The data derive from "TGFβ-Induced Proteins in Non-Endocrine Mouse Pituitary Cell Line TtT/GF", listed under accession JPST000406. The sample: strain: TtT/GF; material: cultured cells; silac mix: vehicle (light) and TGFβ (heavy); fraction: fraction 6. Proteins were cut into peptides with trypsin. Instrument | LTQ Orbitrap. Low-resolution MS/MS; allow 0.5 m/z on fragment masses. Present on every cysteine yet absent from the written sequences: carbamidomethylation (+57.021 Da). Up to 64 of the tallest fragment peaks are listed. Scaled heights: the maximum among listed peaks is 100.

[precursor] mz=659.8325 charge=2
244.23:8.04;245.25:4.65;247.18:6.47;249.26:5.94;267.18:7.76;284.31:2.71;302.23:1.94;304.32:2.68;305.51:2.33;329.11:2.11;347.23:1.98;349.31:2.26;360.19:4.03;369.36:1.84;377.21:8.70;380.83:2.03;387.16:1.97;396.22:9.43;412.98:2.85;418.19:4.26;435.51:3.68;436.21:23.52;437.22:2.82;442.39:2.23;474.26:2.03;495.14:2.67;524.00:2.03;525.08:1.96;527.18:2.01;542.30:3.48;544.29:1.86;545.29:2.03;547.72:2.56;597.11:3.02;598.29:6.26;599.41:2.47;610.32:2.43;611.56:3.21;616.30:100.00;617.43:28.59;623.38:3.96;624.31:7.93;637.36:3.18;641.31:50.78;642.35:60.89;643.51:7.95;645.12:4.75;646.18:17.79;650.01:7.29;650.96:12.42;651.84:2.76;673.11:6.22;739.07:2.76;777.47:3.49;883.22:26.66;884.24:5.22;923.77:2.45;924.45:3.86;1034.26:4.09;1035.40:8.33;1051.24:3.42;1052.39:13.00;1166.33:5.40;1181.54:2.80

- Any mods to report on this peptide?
  Yes, the following: a heavy SILAC label on K11.

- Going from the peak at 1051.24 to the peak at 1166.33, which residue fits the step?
  The gap amounts to 115.09; the matching residue is aspartate (D) at residue mass 115.03.

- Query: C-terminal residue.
  Lysine [K].

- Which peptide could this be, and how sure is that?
  HEQFMPIPADK[Label:13C(6)] - firm

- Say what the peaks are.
  436.21 -> y4, 646.18 -> y6, 924.45 -> y8, 1052.39 -> y9, 1181.54 -> y10, 673.11 -> b5, 883.22 -> b7, 1051.24 -> b9, 1166.33 -> b10, 418.19 -> y4-H2O, 1035.40 -> y9-NH3, 524.00 -> b4-H2O, 645.12 -> a5, 650.96 -> p-H2O++, 437.22 -> y4 iso1, 884.24 -> b7 iso1

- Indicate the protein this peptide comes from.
  Protein PRRC2C (Prrc2c, Q3TLH4), residues 1367 to 1377.